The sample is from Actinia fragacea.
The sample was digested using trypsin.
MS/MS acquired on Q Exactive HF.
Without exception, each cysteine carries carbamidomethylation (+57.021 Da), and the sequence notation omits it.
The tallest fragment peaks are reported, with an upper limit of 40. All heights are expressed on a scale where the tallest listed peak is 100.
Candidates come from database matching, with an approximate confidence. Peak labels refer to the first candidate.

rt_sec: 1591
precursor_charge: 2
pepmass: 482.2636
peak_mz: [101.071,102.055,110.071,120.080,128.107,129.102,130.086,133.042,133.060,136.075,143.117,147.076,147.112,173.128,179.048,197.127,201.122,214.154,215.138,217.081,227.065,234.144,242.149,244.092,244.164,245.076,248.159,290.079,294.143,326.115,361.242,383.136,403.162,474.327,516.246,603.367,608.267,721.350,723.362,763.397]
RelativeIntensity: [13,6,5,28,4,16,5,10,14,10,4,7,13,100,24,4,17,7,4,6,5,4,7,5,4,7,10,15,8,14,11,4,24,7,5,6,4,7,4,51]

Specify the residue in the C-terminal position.
The residue is lysine (K).

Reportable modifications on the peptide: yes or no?
No modifications to list.

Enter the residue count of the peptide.
The peptide has 8 residues.

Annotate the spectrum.
y(1) at 147.112 | y(2) at 248.159 | y(3) at 361.242 | y(4) at 474.327 | y(5) at 603.367 | y(6) at 763.397 | b(2) at 201.122 | y(1)-H2O at 129.102 | y(1)-NH3 at 130.086 | a(2) at 173.128 | LT-H2O internal at 197.127 | LT internal at 215.138 | CE internal at 290.079 | CEI internal at 403.162 | CEIL internal at 516.246 | imm(E) at 102.055 | imm(C(cam)) at 133.042

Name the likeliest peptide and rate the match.
TVCEILTK (99%)

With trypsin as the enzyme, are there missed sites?
No missed sites.

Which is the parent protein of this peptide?
Ropporin-1-like protein (LOC116307209, A0A6P8J159, Actinia tenebrosa), residues 147 to 154.

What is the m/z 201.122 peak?
m/z 201.122: b(2), the first 2 residues (TV), charge 1+.